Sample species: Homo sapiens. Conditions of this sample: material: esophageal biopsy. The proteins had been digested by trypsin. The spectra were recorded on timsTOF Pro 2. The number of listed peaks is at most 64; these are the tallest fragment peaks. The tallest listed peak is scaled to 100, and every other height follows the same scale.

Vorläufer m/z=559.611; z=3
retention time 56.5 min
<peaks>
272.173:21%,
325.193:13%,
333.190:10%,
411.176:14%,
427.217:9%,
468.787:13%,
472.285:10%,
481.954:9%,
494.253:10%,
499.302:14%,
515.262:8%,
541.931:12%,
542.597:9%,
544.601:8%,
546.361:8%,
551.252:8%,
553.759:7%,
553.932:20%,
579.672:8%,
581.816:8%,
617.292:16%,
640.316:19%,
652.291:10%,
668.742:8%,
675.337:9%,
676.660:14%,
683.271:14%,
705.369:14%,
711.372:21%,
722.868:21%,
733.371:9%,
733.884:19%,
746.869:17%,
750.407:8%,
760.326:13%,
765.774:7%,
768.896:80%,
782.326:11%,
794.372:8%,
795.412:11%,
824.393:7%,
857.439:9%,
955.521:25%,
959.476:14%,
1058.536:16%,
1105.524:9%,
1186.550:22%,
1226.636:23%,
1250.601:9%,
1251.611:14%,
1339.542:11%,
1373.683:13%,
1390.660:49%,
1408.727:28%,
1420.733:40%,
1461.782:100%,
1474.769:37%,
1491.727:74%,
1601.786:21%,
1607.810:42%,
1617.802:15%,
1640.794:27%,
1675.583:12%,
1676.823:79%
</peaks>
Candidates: no reliable match
Neutral mass: 1675.811 Da